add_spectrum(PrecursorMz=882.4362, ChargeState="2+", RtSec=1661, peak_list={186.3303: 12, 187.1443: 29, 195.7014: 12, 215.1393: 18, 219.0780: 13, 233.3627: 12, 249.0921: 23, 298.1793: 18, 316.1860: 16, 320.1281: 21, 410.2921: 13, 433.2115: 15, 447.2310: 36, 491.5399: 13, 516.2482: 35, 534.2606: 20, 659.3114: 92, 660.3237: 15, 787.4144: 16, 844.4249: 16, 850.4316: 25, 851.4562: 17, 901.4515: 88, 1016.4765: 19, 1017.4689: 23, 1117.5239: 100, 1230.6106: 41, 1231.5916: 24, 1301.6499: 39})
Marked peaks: [(447.2310, "y4"), (659.3114, "y6 +PD"), (787.4144, "y7 +K"), (844.4249, "y8 +G"), (901.4515, "y9 +G"), (1016.4765, "y10 +D"), (1117.5239, "y11 +T"), (1230.6106, "y12 +I"), (1301.6499, "y13 +A"), (215.1393, "b2 +TL"), (316.1860, "b3 +T"), (534.2606, "b5 +M[Oxidation]A"), (298.1793, "b3-18"), (516.2482, "b5-18"), (187.1443, "a2"), (850.4316, "prec-64^2"), (219.0780, "int M[Oxidation]A"), (249.0921, "int TM[Oxidation]"), (320.1281, "int TM[Oxidation]A"), (433.2115, "int LTM[Oxidation]A")]
Putative peptide: TLTM[Oxidation]AITDGGKPDNTGR
Match confidence: firm, 99%
Modified residues: oxidation on M4; Elemental formula: C71H122N22O28S; Calculated monoisotopic mass: 1762.8520 Da; Explained intensity: 83%; Cleavages seen: 11 of 16; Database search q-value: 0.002; Precursor neutral mass: 1762.858 Da

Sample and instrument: The sample: organism: Pseudodiploria clivosa; material: coral nubbin (tissue with skeleton). Cleaved with trypsin. Acquisition instrument: Orbitrap Fusion Lumos.